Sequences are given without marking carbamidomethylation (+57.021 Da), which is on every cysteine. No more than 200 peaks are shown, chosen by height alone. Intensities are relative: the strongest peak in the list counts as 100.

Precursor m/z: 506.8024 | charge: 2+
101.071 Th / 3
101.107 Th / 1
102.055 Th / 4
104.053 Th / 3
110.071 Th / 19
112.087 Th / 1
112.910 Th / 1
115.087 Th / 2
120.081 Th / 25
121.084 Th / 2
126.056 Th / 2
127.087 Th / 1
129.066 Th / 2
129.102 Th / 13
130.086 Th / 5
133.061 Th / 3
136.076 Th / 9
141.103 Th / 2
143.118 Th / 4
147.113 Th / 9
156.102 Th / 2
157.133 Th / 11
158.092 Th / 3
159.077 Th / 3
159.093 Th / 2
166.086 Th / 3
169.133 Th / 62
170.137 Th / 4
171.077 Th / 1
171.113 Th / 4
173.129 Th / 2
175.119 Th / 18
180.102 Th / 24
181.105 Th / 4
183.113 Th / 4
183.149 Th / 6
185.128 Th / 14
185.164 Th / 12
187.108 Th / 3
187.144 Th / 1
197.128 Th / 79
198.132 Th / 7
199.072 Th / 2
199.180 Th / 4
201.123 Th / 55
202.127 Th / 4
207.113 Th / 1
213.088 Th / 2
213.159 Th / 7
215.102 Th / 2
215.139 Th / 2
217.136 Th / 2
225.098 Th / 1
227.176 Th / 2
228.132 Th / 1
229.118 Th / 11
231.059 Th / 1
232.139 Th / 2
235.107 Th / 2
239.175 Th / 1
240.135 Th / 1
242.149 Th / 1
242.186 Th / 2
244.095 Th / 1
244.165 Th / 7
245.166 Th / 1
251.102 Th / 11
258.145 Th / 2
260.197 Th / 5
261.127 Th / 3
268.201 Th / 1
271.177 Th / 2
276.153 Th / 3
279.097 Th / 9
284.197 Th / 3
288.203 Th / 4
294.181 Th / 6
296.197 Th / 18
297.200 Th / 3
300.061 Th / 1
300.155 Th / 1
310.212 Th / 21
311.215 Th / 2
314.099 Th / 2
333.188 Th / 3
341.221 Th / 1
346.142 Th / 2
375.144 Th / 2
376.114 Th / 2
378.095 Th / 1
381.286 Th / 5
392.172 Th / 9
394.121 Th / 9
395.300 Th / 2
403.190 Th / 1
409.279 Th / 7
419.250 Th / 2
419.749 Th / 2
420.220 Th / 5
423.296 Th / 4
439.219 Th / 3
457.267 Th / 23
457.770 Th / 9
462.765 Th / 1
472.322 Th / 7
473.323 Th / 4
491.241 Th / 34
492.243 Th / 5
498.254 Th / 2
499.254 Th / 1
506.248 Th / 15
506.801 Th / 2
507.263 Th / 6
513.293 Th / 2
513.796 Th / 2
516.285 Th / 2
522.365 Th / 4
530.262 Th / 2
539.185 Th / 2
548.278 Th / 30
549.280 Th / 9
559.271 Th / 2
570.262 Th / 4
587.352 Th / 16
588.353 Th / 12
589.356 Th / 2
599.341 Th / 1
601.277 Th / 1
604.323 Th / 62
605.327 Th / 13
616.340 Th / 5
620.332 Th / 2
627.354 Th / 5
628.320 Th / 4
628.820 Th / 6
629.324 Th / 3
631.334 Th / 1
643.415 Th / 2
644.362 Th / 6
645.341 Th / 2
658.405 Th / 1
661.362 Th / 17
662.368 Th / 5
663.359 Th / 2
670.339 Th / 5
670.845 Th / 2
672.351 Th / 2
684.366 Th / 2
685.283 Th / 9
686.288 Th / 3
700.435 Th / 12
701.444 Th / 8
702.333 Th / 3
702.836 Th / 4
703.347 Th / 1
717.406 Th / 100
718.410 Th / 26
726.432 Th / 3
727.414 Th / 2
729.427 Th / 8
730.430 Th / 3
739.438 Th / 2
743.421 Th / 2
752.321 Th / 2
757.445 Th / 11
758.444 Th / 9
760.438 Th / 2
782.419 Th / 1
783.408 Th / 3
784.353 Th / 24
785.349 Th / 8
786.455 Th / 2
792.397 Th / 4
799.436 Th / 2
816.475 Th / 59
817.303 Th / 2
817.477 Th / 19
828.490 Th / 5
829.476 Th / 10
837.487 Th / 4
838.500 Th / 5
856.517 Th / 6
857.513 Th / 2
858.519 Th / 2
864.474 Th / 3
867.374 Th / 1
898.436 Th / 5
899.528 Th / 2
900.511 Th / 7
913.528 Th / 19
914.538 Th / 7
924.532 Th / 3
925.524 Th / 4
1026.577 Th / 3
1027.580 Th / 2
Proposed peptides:
1. VPVIIVCGR 99%
Mods: only the fixed ones | Elemental formula: C45H81N13O11S | Error: +0.3 ppm | Share of listed intensity explained: 46% | Residues the ladder does not order: none
Fragment matches:
175.119  y1
232.139  y2
392.172  y3
491.241  y4
604.323  y5
717.406  y6
816.475  y7
913.528  y8
457.267  y8++
197.128  b2
296.197  b3
409.279  b4
522.365  b5
158.092  y1-NH3
375.144  y3-NH3
169.133  a2
268.201  a3
381.286  a4
506.801  precursor++
185.164  int VI-CO
199.180  int II-CO
213.159  int VI
227.176  int II
310.212  int PVI
423.296  int PVII
112.087  immonium R-NH3
170.137  a2 isotope
198.132  b2 isotope
297.200  b3 isotope
311.215  int PVI isotope
457.770  y8++ isotope
492.243  y4 isotope
605.327  y5 isotope
718.410  y6 isotope
817.477  y7 isotope
914.538  y8 isotope
Further peaks fit a co-eluting peptide: LM[+15.9949]DDTSHIDAILR (3+), giving b2 261.127, y2 288.203, y4 472.322, y5 587.352, y6 700.435, y7 837.487, y8 924.532

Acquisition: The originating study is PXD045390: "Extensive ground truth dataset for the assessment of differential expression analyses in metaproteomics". The digestion used trypsin. Mass spectrometer Orbitrap Exploris 480, fragmentation HCD.